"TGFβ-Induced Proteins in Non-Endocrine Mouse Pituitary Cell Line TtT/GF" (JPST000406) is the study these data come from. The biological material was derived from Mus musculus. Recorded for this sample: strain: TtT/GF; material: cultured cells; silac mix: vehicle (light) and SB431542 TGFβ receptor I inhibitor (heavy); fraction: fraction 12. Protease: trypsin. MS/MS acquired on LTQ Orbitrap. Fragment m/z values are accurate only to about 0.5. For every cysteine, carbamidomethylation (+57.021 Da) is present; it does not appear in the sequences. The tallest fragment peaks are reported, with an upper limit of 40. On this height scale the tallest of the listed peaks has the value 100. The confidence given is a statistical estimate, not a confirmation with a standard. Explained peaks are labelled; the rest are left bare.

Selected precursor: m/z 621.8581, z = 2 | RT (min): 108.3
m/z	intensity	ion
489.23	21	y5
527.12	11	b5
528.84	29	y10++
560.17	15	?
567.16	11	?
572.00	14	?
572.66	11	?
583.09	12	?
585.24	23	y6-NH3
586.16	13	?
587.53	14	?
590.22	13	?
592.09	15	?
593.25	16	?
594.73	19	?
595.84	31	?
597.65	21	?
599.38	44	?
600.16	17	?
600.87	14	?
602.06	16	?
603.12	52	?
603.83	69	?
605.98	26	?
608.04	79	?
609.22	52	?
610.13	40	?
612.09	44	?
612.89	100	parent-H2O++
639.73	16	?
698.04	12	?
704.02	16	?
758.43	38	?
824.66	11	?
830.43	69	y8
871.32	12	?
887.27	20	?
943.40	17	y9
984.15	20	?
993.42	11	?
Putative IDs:
1. ADLINNLGTIAK (prob. 85%)
PTMs: none | Elemental formula: C54H95N15O18 | Calculated monoisotopic mass: 1241.6980 Da | Mass error: +3.0 ppm | Neutral mass: 1241.702 Da